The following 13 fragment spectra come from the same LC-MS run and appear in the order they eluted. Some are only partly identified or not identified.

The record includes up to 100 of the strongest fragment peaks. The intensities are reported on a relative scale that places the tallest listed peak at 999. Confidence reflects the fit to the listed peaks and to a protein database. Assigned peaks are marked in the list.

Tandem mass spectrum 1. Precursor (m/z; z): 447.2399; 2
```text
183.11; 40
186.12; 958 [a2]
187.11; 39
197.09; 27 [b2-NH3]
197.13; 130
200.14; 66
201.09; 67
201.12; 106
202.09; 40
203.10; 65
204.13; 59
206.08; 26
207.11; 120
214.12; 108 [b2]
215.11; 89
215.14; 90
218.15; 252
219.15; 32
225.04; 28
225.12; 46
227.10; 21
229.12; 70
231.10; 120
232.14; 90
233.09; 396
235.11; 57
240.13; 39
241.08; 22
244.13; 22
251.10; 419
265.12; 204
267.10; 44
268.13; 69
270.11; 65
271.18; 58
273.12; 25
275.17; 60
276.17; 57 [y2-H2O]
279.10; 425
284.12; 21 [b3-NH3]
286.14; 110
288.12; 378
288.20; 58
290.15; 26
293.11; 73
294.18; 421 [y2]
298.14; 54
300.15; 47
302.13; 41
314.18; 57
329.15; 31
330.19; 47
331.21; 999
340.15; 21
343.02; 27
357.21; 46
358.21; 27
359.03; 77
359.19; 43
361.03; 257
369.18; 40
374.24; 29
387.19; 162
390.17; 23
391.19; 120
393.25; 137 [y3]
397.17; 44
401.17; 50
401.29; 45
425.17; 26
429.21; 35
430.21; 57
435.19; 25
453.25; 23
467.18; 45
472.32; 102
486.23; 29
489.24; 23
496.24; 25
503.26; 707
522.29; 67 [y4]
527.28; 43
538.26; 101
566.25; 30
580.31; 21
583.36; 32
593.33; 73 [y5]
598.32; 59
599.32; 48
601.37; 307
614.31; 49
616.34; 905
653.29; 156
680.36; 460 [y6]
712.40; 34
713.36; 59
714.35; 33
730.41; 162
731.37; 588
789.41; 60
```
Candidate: NVSAEVFK
Match probability: 85%
Runners-up: YEEAILR - 5%
Different peptides fit this precursor.
Further peaks fit a co-eluting peptide: YDLGDVGR, 2+, precursor 447.72. Ions: 232.14 y2 | 279.10 b2 | 331.21 y3 | 503.26 y5 | 616.34 y6 | 731.37 y7

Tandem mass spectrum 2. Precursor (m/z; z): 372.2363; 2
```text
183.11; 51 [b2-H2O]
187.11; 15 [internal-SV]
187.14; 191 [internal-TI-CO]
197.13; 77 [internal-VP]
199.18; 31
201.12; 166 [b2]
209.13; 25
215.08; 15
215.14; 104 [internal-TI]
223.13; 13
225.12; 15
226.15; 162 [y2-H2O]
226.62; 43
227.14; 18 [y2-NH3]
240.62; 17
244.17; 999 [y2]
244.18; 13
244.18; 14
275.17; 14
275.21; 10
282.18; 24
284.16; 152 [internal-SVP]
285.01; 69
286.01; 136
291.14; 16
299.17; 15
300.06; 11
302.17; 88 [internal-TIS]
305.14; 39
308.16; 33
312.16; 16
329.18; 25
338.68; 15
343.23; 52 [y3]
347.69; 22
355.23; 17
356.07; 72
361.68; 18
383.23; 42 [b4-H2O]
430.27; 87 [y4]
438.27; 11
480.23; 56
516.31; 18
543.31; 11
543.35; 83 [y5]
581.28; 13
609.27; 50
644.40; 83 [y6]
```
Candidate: VTISVPK
Match probability: 99%

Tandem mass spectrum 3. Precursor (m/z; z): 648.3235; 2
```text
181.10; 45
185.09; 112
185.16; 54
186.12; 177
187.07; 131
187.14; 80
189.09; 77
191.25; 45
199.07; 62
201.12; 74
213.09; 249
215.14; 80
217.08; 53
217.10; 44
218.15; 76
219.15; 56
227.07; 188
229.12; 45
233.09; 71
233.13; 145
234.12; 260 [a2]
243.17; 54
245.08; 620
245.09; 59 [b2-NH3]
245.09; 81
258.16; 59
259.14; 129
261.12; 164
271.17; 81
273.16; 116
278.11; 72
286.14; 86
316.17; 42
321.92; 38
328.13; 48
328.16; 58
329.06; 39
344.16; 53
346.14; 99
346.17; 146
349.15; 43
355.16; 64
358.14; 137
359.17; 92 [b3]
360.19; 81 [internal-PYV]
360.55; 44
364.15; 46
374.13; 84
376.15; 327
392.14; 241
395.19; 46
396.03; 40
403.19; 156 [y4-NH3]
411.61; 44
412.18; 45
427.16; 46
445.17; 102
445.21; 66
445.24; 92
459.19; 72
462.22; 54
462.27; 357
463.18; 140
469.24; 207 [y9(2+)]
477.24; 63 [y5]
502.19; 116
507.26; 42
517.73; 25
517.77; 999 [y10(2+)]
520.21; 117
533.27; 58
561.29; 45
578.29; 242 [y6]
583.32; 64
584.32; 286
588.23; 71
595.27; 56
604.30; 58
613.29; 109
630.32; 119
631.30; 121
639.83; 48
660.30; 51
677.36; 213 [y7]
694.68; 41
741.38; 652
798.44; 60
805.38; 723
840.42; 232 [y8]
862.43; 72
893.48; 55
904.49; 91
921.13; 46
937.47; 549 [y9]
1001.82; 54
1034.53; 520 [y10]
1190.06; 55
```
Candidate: NFPPYVTGSASR
Match probability: 99%
Further peaks fit a co-eluting peptide: EDFVPM[+15.9949]VDEAK, 2+, precursor 648.29. Ions: 218.15 y2 | 245.08 b2 | 392.14 b3 | 462.22 y4 | 561.29 y5 | 805.38 y7

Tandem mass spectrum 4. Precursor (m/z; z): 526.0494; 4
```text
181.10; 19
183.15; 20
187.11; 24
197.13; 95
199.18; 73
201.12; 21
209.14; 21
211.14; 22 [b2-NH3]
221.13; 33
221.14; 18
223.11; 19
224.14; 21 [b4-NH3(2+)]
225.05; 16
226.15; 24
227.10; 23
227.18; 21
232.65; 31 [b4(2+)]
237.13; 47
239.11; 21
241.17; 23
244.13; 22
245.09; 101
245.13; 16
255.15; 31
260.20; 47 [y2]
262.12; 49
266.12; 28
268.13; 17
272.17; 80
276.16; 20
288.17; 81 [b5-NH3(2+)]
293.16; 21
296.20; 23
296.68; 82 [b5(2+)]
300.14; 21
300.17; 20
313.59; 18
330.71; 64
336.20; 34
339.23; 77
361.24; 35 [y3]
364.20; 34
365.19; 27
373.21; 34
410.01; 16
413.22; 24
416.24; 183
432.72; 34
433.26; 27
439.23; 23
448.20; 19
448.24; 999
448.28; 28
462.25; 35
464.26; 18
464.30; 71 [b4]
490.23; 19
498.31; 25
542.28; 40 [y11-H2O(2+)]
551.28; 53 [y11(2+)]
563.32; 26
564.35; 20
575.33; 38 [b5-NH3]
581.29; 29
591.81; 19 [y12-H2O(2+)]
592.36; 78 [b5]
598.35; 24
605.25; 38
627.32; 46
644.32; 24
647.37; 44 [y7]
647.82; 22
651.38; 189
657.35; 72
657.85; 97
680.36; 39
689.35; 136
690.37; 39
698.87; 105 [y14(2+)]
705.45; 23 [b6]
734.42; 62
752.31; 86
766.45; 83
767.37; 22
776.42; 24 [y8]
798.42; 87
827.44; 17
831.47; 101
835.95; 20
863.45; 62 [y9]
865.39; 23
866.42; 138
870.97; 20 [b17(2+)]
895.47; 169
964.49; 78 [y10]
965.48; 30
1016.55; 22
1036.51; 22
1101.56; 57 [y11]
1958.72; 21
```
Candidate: KVVHQIPVVHTSESGAATLK
Match probability: 99%
Further peaks fit a co-eluting peptide: SVGEVMAFGR, 2+, precursor 526.76. Ions: 187.11 b2 | 244.13 b3 | 581.29 y5 | 680.36 y6 | 866.42 y8 | 965.48 y9

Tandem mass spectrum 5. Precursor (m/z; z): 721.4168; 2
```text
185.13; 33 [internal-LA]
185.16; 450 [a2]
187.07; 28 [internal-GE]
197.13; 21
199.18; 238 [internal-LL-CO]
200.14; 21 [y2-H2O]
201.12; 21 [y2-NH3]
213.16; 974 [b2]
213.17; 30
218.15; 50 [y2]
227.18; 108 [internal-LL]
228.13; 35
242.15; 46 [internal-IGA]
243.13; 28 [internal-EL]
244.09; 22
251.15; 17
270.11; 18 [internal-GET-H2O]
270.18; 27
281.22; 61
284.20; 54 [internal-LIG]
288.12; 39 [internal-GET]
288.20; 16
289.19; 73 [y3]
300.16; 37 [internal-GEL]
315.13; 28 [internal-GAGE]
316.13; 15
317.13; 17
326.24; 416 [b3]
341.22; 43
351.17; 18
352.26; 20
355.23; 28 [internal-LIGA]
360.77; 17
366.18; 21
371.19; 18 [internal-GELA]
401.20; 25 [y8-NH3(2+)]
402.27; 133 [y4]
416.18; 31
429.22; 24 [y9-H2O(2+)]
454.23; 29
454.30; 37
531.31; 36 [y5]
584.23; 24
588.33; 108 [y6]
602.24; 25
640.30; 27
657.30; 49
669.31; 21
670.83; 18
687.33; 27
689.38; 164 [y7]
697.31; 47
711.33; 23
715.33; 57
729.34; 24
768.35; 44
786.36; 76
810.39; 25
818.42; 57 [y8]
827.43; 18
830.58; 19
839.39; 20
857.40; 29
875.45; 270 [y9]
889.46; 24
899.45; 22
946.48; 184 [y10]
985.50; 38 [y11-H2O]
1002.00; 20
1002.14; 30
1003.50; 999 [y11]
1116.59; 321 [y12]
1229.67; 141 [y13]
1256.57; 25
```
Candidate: VLLIGAGETGELAAK
Match probability: 99%

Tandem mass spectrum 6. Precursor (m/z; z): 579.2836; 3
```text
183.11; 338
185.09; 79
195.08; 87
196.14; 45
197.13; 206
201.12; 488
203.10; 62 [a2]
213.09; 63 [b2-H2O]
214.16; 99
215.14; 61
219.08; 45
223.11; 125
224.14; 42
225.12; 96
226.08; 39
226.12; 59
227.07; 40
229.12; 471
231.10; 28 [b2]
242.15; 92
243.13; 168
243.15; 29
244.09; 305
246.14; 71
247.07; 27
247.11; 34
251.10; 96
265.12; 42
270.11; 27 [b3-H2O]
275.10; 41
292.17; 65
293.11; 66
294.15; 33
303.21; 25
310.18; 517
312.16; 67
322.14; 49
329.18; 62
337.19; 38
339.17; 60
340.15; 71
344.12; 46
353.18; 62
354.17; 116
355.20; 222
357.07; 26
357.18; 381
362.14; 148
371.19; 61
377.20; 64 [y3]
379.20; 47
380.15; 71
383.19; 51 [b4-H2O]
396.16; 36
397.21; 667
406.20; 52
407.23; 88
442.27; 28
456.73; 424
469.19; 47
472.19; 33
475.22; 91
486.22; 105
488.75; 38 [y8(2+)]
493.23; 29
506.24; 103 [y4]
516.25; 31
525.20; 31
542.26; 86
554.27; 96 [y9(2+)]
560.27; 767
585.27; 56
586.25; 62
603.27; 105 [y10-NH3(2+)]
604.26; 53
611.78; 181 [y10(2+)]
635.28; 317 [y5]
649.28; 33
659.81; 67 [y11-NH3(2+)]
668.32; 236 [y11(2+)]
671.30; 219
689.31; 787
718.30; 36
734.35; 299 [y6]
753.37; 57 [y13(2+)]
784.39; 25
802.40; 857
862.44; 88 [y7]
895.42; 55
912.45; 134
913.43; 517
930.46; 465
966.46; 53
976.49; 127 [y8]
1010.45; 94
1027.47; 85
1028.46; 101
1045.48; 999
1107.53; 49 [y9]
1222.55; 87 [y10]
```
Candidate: ETGIIDMNKVEEMAR
Match probability: 90%

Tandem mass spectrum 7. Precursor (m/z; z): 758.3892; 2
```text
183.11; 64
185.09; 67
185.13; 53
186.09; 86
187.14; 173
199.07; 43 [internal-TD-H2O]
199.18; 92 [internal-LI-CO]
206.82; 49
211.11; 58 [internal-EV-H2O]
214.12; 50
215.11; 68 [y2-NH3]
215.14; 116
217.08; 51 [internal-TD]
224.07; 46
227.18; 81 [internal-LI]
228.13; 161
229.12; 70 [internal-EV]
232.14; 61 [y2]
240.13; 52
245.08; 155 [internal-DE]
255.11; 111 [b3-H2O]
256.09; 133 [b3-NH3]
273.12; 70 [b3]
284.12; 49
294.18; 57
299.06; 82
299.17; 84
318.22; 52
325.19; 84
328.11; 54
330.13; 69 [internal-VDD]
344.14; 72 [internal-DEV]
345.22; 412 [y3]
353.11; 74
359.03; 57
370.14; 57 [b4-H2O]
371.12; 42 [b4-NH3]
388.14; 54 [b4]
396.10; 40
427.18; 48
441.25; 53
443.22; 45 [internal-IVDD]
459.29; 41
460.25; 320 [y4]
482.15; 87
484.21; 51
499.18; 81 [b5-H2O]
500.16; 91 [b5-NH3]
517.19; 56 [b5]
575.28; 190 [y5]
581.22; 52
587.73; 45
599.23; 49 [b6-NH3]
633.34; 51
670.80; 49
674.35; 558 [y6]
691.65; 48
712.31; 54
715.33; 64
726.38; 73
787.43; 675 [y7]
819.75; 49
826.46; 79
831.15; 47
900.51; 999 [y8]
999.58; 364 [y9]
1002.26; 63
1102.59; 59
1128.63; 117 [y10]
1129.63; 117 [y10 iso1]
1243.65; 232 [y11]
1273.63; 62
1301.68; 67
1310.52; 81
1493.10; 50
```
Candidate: NGTDEVLIVDDLGR
Match probability: 99%

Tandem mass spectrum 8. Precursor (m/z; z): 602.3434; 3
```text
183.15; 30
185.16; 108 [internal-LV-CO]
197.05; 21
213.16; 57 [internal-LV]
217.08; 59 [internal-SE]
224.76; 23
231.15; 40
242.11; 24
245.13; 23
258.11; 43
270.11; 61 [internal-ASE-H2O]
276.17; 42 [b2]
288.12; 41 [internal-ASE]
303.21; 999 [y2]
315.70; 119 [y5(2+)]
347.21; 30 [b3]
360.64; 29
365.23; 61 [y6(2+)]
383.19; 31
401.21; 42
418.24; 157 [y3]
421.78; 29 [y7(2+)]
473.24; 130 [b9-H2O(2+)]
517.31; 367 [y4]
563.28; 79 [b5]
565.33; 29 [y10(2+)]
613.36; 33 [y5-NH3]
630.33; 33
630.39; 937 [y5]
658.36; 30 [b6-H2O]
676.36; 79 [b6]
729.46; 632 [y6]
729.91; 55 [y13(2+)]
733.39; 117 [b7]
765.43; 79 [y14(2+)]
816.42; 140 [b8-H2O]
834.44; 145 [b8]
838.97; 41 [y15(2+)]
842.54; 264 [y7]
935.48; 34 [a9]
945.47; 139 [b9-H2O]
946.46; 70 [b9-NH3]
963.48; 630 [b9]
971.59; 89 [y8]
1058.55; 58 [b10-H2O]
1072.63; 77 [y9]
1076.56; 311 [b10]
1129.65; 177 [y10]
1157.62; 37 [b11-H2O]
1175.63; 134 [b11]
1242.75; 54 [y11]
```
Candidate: KFASELGTELVIVDKR
Match probability: 99%

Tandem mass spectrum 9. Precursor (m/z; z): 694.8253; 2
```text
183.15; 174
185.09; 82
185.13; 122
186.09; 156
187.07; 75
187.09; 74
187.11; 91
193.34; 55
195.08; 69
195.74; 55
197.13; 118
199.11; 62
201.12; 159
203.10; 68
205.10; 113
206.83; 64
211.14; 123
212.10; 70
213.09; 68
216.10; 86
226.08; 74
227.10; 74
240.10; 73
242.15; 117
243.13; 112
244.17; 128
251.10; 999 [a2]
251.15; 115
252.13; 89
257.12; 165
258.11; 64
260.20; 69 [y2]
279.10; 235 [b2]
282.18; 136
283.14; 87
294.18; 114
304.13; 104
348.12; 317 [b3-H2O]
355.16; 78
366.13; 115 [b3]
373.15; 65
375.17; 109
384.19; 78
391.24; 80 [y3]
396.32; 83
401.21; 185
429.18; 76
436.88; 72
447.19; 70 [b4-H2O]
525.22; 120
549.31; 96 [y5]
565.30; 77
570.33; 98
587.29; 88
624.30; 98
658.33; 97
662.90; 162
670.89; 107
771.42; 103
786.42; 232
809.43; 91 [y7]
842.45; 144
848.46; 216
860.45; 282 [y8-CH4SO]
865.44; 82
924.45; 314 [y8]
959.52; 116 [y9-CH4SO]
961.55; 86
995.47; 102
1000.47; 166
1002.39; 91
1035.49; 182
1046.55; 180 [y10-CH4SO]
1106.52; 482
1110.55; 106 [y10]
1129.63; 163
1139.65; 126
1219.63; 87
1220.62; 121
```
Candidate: DYSVDM[+15.9949]ISAMIK
Match probability: 95%

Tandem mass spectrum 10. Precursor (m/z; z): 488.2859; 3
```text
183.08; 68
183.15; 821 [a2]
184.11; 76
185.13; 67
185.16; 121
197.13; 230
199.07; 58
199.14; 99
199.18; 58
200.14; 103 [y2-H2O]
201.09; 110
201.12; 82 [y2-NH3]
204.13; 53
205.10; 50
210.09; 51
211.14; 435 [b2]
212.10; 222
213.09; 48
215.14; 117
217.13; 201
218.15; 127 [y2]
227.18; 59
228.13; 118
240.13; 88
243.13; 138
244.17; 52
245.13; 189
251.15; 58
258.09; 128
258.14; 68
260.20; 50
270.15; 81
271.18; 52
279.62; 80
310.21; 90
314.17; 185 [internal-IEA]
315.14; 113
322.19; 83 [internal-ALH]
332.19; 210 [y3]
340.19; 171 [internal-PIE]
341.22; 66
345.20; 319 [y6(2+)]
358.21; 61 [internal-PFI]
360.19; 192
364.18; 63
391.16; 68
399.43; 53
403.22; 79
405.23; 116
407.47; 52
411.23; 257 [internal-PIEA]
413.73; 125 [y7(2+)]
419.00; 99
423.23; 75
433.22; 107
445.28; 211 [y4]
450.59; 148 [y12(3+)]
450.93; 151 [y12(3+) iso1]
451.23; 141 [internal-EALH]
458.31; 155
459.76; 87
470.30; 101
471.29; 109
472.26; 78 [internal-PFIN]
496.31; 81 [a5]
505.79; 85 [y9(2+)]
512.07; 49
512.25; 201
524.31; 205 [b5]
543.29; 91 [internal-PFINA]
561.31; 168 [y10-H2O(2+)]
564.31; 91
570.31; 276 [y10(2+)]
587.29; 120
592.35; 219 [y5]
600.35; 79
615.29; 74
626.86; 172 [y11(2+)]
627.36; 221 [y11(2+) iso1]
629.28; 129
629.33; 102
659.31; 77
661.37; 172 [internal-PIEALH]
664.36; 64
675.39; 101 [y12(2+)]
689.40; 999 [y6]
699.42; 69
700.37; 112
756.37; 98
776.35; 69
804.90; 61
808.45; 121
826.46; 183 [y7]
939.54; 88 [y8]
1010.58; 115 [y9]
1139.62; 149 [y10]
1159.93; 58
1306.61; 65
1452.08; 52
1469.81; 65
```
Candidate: LPIEALHPFINAK
Match probability: 99%

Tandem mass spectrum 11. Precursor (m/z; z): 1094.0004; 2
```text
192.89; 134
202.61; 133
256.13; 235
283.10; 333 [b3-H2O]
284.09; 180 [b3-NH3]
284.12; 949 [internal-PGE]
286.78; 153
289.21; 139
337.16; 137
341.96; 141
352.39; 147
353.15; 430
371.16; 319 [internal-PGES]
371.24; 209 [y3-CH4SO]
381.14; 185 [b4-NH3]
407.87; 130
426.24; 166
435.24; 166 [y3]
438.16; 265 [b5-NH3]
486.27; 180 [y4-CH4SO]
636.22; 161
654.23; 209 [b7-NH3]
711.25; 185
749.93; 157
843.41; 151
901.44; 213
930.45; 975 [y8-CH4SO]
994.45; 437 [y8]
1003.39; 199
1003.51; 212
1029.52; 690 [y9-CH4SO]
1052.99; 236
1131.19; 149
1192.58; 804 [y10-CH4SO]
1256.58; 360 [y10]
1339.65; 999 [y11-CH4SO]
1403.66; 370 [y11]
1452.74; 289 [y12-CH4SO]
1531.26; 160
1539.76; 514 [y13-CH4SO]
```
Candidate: QGDPGESIFYVSLEDDLM[+15.9949]R
Match probability: 60%

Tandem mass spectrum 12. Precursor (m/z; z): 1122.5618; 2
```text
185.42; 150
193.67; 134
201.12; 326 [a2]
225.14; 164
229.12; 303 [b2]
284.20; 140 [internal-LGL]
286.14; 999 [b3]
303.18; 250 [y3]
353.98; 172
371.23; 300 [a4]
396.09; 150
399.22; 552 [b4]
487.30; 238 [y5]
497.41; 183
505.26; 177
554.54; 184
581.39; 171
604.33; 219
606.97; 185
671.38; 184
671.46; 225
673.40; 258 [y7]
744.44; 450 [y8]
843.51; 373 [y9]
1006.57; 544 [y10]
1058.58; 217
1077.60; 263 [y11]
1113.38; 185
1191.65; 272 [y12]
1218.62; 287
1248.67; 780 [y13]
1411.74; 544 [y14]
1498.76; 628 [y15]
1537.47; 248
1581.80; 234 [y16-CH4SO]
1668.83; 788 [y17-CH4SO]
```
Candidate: DLGLISM[+15.9949]SYGNAYVASVALGAR
Match probability: 90%

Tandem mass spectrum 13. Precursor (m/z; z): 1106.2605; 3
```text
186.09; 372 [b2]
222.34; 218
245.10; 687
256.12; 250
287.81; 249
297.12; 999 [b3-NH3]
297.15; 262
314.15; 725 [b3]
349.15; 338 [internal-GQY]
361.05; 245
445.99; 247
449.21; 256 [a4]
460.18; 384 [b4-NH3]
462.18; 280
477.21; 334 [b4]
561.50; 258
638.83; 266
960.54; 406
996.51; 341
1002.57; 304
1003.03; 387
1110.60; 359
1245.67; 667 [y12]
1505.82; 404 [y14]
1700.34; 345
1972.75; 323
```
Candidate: QGQYIPM[+15.9949]PVEKQVAIIFIGTQGLLDSVDLK
Match probability: 60%

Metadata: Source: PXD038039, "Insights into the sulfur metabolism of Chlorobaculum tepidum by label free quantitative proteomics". The sample was taken from Chlorobaculum tepidum TLS. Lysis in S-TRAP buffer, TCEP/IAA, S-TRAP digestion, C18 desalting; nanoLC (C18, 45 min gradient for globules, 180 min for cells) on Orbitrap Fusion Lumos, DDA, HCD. Sample conditions: material: whole cell lysate; time: 20 hours post incubation. The peptides come from proteins digested with trypsin. The peptide ions were fragmented by HCD.